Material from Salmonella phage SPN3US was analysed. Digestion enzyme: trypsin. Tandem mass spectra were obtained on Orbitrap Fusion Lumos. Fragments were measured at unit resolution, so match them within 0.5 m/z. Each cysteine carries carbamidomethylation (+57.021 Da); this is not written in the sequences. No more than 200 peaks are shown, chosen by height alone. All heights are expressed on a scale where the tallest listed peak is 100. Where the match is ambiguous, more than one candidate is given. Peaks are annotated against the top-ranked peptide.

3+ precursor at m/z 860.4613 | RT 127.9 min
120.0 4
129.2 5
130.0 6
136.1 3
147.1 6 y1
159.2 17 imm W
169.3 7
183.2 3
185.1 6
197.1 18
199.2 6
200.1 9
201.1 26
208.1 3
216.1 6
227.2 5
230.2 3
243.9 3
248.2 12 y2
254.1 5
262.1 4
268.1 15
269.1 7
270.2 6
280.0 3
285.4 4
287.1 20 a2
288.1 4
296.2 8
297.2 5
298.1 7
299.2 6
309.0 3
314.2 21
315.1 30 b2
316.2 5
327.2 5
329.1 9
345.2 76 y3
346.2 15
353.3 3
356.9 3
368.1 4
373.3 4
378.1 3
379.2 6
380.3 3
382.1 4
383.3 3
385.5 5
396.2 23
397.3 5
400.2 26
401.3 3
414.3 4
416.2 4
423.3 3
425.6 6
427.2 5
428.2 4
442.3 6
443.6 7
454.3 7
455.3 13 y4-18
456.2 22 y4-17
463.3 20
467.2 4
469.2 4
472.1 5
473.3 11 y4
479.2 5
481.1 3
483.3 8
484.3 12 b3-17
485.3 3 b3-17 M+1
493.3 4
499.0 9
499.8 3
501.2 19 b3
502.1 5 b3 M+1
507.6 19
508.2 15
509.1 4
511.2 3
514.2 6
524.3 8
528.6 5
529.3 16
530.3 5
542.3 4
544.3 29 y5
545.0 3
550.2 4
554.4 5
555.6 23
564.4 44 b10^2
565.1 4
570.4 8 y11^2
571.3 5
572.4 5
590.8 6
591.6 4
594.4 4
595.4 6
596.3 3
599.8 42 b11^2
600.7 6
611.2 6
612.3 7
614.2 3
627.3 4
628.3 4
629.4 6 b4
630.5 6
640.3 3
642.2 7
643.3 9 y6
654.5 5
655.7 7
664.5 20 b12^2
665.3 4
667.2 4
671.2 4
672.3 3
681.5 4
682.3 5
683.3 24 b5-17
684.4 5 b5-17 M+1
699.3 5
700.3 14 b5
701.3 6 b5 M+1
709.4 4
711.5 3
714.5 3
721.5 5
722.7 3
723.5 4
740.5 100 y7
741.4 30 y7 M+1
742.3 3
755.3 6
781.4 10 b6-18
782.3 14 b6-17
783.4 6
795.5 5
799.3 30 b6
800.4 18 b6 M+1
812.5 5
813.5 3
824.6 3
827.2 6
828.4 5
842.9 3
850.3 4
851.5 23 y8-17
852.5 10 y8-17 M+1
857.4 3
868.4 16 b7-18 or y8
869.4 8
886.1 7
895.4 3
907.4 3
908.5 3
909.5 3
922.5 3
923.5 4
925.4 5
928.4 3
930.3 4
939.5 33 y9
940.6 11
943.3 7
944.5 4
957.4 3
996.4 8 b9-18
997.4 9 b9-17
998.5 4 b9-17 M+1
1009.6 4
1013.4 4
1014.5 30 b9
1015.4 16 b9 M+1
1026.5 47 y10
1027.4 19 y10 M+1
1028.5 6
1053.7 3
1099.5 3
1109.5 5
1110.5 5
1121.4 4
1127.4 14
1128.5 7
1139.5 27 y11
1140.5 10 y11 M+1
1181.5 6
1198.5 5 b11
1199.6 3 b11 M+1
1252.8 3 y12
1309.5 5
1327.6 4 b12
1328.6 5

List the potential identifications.
QWWQAVSGALAELLSAQPVAQPTK
P(correct): 0.99

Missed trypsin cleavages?
None were missed.

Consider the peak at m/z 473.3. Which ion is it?
Peak at m/z 473.3, assigned y4: the last 4 residues (QPTK), charge 1+.